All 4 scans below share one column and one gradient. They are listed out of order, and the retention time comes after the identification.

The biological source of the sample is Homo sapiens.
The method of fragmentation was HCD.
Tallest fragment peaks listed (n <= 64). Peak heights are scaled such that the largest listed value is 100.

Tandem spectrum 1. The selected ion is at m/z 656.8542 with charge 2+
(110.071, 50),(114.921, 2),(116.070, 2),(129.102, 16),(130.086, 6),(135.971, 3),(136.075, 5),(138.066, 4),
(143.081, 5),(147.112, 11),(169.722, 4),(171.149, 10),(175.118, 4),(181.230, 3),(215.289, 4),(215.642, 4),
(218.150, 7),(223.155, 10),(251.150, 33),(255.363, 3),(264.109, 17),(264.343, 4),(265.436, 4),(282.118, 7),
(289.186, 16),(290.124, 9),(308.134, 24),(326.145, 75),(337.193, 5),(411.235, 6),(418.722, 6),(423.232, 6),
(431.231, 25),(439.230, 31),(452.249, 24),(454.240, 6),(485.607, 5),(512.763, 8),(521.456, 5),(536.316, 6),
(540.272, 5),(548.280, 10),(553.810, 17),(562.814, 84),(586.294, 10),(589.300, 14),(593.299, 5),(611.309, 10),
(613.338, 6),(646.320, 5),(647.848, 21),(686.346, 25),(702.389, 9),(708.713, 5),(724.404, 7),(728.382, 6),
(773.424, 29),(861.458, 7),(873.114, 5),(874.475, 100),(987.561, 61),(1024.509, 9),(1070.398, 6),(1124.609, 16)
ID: STHLTALHYAAK
Confidence in the match: 99%
Labelled peaks: y1 at 147.11, y2 at 218.15, y3 at 289.19, y4 at 452.25, y5 at 589.30, y6 at 702.39, y7 at 773.42, y8 at 874.48, y9 at 987.56, y10 at 1124.61, y10^2+ at 562.81, y11^2+ at 613.34, b3 at 326.15, b4 at 439.23, b5 at 540.27, b6 at 611.31, b7 at 724.40, b8 at 861.46, b8^2+ at 431.23, b9 at 1024.51, b9^2+ at 512.76, b10^2+ at 548.28, y1-H2O at 129.10, y1-NH3 at 130.09, y10-H2O^2+ at 553.81, b3-H2O at 308.13, b6-H2O at 593.30, a4 at 411.24, p-H2O^2+ at 647.85, int. AA at 143.08, int. HL-CO at 223.16, int. HL at 251.15, int. HLTA at 423.23, H immonium at 110.07, Y immonium at 136.08
RT: 29.0 min

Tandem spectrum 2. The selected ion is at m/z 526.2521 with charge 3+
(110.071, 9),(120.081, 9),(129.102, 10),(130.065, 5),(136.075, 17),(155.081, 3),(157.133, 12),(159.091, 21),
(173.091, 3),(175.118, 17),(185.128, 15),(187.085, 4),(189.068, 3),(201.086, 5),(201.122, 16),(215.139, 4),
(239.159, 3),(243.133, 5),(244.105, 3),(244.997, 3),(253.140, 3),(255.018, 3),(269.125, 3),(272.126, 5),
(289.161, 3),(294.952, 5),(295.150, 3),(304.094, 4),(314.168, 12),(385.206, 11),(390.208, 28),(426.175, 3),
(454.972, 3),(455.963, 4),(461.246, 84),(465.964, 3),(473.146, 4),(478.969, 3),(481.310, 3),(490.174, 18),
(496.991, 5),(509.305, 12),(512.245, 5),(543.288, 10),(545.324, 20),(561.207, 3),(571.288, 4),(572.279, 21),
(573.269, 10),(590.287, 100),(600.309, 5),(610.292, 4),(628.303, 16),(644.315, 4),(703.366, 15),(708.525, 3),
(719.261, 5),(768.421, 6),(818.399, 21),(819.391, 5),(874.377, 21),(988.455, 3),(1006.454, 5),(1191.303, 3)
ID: LAEAWGMDIEATNR
Confidence in the match: 99%
Labelled peaks: y1 at 175.12, y2 at 289.16, y3 at 390.21, y4 at 461.25, y5 at 590.29, y6 at 703.37, y7 at 818.40, y9 at 1006.45, b2 at 185.13, b3 at 314.17, b4 at 385.21, b5 at 571.29, b6 at 628.30, b8 at 874.38, y5-H2O at 572.28, y5-NH3 at 573.27, y9-H2O at 988.46, b6-H2O at 610.29, a2 at 157.13, a5 at 543.29, a6 at 600.31, int. AT-H2O at 155.08, int. AT at 173.09, int. GM at 189.07, int. AE at 201.09, int. IE-CO at 215.14, int. IE at 243.13, int. WG at 244.11, int. GMD at 304.09, int. WGMD at 490.17, W immonium at 159.09
RT: 42.1 min

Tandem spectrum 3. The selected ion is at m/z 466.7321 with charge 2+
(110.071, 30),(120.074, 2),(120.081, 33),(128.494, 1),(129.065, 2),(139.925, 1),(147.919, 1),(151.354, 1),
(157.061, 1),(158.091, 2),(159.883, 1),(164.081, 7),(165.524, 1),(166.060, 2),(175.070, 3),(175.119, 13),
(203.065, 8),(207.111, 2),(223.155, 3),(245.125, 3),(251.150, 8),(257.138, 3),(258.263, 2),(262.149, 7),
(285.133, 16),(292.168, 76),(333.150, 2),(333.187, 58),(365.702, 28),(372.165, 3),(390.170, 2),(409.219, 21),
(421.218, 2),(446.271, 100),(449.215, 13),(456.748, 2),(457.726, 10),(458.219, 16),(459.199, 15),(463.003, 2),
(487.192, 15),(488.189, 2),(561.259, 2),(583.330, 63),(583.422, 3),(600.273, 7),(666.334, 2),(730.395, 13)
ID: N[Deamidated]SFHIASR
Confidence in the match: 99%
Labelled peaks: y1 at 175.12, y2 at 262.15, y3 at 333.19, y4 at 446.27, y5 at 583.33, y5^2+ at 292.17, y6 at 730.40, y6^2+ at 365.70, y7^2+ at 409.22, b2 at 203.07, b4 at 487.19, b5 at 600.27, y1-NH3 at 158.09, y2-NH3 at 245.13, a2 at 175.07, a4 at 459.20, p-H2O^2+ at 457.73, p-NH3^2+ at 458.22, int. HI-CO at 223.16, int. HI at 251.15, int. FH-CO at 257.14, int. FH at 285.13, int. SFH at 372.17, H immonium at 110.07, F immonium at 120.08
RT: 37.6 min

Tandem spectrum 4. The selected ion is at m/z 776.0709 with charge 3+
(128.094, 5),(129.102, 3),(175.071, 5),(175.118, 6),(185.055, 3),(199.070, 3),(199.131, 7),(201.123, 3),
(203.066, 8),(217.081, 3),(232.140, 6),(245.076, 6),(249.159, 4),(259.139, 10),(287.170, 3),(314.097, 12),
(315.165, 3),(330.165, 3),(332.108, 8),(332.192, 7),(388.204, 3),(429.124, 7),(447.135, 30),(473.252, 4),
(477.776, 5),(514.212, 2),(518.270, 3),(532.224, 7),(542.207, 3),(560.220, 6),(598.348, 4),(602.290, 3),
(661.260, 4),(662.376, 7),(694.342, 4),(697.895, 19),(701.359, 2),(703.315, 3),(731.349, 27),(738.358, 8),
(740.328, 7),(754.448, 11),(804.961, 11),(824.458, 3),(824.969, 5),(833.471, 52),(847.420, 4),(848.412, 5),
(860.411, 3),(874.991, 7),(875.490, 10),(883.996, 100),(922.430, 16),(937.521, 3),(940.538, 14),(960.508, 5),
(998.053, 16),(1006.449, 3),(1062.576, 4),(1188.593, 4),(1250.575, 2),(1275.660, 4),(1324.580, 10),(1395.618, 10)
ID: DSEDITGTLAQQLPRRADVLQ
Confidence in the match: 99%
Labelled peaks: y8^2+ at 477.78, y10^2+ at 598.35, y11^2+ at 662.38, y12^2+ at 697.90, y14^2+ at 804.96, y15^2+ at 833.47, y16^2+ at 884.00, y17^2+ at 940.54, y18^2+ at 998.05, y19^2+ at 1062.58, b2 at 203.07, b3 at 332.11, b4 at 447.14, b5 at 560.22, b6 at 661.26, y8-NH3 at 937.52, y16-H2O^2+ at 874.99, y16-NH3^2+ at 875.49, b2-H2O at 185.06, b3-H2O at 314.10, b4-H2O at 429.12, b5-H2O at 542.21, a2 at 175.07, a5 at 532.22, int. SE-H2O at 199.07, int. SE at 217.08, int. ED at 245.08, int. DIT at 330.17
RT: 49.6 min